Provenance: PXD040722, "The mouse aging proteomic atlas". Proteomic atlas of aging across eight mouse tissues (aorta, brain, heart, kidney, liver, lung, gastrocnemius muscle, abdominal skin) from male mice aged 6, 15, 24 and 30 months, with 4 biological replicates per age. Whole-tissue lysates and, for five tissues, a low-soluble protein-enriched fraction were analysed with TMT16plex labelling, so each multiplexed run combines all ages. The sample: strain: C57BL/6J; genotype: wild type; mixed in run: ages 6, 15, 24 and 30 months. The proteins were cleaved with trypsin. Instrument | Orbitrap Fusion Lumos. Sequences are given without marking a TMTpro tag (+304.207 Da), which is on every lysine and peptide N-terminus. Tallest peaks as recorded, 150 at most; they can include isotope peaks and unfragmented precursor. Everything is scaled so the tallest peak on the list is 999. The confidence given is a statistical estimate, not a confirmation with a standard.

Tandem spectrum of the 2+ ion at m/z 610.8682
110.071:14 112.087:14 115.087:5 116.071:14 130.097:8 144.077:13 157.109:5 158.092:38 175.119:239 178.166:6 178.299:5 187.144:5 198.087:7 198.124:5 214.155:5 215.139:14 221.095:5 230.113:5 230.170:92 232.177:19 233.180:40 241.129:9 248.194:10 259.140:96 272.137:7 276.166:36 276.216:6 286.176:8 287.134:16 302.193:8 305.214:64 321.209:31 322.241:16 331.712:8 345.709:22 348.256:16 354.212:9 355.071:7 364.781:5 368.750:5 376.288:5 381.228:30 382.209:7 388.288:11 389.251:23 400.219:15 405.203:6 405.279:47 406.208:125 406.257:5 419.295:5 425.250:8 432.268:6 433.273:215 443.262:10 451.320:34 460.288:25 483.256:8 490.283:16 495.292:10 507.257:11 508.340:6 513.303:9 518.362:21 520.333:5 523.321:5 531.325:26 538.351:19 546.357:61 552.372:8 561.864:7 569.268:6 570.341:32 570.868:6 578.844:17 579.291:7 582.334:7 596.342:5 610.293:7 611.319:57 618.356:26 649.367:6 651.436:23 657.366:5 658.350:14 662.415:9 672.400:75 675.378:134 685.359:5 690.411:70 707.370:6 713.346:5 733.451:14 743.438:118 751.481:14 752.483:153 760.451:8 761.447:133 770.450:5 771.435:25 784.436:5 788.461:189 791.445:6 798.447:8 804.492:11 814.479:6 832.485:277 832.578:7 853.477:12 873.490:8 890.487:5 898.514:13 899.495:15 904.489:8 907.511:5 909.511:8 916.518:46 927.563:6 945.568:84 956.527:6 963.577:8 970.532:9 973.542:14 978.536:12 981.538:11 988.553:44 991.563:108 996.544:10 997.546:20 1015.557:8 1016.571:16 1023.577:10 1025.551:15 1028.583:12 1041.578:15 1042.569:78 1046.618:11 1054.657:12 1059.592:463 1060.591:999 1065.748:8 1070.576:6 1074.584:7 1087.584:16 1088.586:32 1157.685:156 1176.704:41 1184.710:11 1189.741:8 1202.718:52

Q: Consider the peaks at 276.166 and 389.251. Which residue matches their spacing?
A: Gap: 113.085 | Match: leucine or isoleucine (L/I) | Residue mass: 113.084

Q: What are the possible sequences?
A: QLGSAALTR, probability 95%

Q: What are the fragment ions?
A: 112.087: immonium R-NH3, 157.109: y1-H2O, 158.092: y1-NH3, 175.119: y1, 230.113: SAA internal, 259.140: y2-NH3, 276.166: y2, 286.176: ALT internal, 287.134: GSAA internal, 305.214: cleaved tag, 389.251: y3, 405.279: a1, 433.273: b1, 443.262: y4-NH3, 460.288: y4, 518.362: a2, 531.325: y5, 546.357: b2, 618.356: y6, 657.366: y7-H2O, 658.350: y7-NH3, 662.415: a4, 672.400: b4-H2O, 675.378: y7, 690.411: b4, 733.451: a5, 743.438: b5-H2O, 761.447: b5, 770.450: y8-H2O, 771.435: y8-NH3, 788.461: y8, 804.492: a6, 814.479: b6-H2O, 832.485: b6, 927.563: b7-H2O, 945.568: b7, 1046.618: b8

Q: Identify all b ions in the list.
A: b1, b2, b4, b5, b6, b7 and b8.

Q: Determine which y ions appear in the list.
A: y1, y2, y3, y4, y5, y6, y7 and y8.

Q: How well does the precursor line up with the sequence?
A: The computed m/z is 610.8677; the error is therefore +0.8 ppm.

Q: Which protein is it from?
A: ADP-ribosylation factor GTPase-activating protein 2 (Arfgap2, Q99K28), residues 120 to 128.